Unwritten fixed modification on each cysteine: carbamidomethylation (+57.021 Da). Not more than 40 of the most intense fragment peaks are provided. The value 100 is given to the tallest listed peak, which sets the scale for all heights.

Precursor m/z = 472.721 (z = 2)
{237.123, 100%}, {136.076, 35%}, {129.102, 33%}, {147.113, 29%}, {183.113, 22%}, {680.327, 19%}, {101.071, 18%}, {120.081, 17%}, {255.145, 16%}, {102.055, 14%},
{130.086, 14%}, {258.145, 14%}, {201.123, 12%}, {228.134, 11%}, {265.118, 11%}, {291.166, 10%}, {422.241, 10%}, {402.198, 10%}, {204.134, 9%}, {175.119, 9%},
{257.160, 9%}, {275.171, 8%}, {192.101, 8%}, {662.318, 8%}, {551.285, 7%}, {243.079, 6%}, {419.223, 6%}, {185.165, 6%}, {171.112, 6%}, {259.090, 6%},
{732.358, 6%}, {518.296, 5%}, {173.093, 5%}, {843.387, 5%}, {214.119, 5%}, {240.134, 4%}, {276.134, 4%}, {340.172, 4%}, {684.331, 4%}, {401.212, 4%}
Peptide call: TYEEFQK [firm]
Mods: none
Theoretical neutral mass: 943.4287 Da
Intensity explained: 67%
Backbone bonds with an ion: 6 of 6
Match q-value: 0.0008
Precursor neutral mass: 943.427 Da
Peak identities: 237.12 -> a2, 136.08 -> imm. Y, 129.10 -> y1-H2O, 147.11 -> y1, 680.33 -> y5, 101.07 -> imm. Q, 120.08 -> imm. F, 102.06 -> imm. E, 130.09 -> y1-NH3, 258.15 -> y2-NH3, 265.12 -> b2, 422.24 -> y3, 257.16 -> y2-H2O, 275.17 -> y2, 662.32 -> y5-H2O, 551.29 -> y4, 843.39 -> y6, 276.13 -> int FQ

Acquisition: Digest: trypsin. Peptides were fragmented with HCD and the spectra were recorded on Q Exactive HF.